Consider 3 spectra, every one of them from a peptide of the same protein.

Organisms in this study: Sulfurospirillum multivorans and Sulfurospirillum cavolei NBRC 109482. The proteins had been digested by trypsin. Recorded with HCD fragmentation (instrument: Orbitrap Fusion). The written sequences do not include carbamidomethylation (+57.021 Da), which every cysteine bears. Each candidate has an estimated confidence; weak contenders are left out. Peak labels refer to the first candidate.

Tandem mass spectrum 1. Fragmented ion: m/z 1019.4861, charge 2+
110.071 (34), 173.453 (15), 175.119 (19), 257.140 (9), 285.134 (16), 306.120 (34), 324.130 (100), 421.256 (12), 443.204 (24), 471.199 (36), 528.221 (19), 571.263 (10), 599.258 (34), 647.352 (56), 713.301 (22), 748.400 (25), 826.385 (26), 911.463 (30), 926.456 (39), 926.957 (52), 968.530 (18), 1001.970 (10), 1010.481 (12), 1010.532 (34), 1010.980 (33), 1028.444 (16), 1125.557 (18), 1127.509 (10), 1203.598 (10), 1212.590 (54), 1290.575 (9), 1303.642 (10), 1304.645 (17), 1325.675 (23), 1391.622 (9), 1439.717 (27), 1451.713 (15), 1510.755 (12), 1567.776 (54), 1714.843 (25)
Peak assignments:
110.07,H immonium
175.12,y1
257.14,internal HF-CO
285.13,internal HF
306.12,b3-H2O
324.13,b3
421.26,y3
443.20,a4
471.20,b4
528.22,b5
571.26,a6
599.26,b6
647.35,y5
713.30,b7
748.40,y6
826.39,b8
911.46,y7
926.46,y16^2
926.96,y16^2 iso1
1010.48,parent-H2O^2
1010.53,y8
1010.98,parent-NH3^2
1028.44,b10
1125.56,y9
1127.51,b11
1212.59,y10
1290.58,b12
1325.68,y11
1391.62,b13
1439.72,y12
1510.76,y13
1567.78,y14
1714.84,y15
Plausible peptides:
1. GEHFGANLSDVYTPEFVR | near certain

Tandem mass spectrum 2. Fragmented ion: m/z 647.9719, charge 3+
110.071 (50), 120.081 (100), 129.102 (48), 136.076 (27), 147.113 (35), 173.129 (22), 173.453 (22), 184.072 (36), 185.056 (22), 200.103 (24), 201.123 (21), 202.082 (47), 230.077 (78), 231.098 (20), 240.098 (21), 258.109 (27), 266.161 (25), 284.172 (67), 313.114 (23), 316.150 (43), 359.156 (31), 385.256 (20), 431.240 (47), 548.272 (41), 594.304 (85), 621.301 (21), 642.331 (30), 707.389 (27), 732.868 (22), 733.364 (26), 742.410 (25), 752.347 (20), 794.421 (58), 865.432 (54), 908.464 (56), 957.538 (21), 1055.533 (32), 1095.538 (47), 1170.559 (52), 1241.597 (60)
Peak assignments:
110.07,H immonium
120.08,F immonium
129.10,y1-H2O
136.08,Y immonium
147.11,y1
173.13,internal SI-CO
201.12,internal SI
202.08,a2
230.08,b2
231.10,internal TE
240.10,internal EQ-H2O
258.11,internal EQ
266.16,y2-H2O
284.17,y2
313.11,b3-H2O
359.16,internal TEQ
431.24,y3
594.30,y4
621.30,y10^2
707.39,y5
732.87,y12-H2O^2
733.36,y12-NH3^2
794.42,y6
908.46,y7
1055.53,y8
1170.56,y9
1241.60,y10
Plausible peptides:
1. NDTEQLADFNSIYFHK | near certain

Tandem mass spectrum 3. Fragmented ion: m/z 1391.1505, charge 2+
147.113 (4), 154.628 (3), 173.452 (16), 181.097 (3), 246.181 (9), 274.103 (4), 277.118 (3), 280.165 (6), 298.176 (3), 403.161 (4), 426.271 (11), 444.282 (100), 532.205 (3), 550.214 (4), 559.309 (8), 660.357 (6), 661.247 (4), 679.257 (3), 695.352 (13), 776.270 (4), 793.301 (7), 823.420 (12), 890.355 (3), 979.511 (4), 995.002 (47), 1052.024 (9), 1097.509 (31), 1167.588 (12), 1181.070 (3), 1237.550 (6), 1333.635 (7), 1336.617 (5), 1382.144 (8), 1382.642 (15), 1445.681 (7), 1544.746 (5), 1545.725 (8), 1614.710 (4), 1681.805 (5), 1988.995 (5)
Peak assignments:
147.11,y1
246.18,y2
274.10,b3
277.12,internal FE
280.17,internal PTV-H2O
298.18,internal PTV
403.16,b4-H2O
426.27,y4-H2O
444.28,y4
532.21,b5-H2O
550.21,b5
559.31,y5
660.36,y6
661.25,b6-H2O
679.26,b6
776.27,b7-NH3
793.30,b7
823.42,y7
890.36,b8
979.51,y9
995.00,y18^2
1052.02,y19^2
1167.59,y11
1181.07,y21^2
1237.55,b11
1333.64,y24^2
1336.62,b12
1382.14,parent-H2O^2
1382.64,parent-NH3^2
1445.68,y13
1544.75,y14
1614.71,b14
1681.81,y15
1989.00,y18
Plausible peptides:
1. DGTFEENPPLHVYDTSGVYTDPTVK | near certain

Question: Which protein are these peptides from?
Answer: Phosphomethylpyrimidine synthase (thiC, A0AA86DXF0, Sulfurospirillum multivorans).

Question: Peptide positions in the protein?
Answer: DGTFEENPPLHVYDTSGVYTDPTVK (50-74), NDTEQLADFNSIYFHK (93-108), GEHFGANLSDVYTPEFVR (176-193).

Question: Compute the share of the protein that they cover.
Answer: 9% (59 of 622 residues).